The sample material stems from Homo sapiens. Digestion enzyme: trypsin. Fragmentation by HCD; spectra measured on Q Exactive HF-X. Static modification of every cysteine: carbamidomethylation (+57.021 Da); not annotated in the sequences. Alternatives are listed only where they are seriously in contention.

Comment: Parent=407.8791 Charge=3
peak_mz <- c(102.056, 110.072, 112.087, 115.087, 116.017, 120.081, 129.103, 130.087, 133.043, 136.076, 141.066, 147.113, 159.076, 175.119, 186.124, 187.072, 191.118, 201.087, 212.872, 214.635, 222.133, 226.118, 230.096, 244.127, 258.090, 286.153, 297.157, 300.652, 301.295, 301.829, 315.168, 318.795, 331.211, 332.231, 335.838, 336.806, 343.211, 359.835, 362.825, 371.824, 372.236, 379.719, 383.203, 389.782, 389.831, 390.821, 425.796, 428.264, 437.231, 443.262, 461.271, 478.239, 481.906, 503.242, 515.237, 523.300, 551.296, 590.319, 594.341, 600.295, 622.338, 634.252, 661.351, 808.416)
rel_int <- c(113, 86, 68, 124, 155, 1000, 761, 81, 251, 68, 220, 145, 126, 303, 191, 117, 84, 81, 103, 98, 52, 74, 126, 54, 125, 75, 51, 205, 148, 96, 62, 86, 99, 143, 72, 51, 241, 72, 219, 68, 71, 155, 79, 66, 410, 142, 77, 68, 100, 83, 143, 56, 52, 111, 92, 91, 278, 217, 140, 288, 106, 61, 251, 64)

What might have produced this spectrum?
REPPAAPCPAR (prob. 0.99)

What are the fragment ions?
y1: 175.119
y5: 600.295
b5: 551.296
immonium C(cam): 133.043
y3: 343.211
y5++: 300.652
a6: 594.341
immonium E: 102.056
y4: 503.242
b6: 622.338
a5: 523.300
b3: 383.203
b2: 286.153
immonium R-NH3: 112.087

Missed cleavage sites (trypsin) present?
The number of missed sites is 1: after R1.

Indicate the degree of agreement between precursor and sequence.
Against the calculated m/z of 407.8768, the error is +5.8 ppm.

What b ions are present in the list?
b2, b3, b5 and b6.

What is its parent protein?
Serine protease HTRA3 (HTRA3, P83110), residues 18 to 28.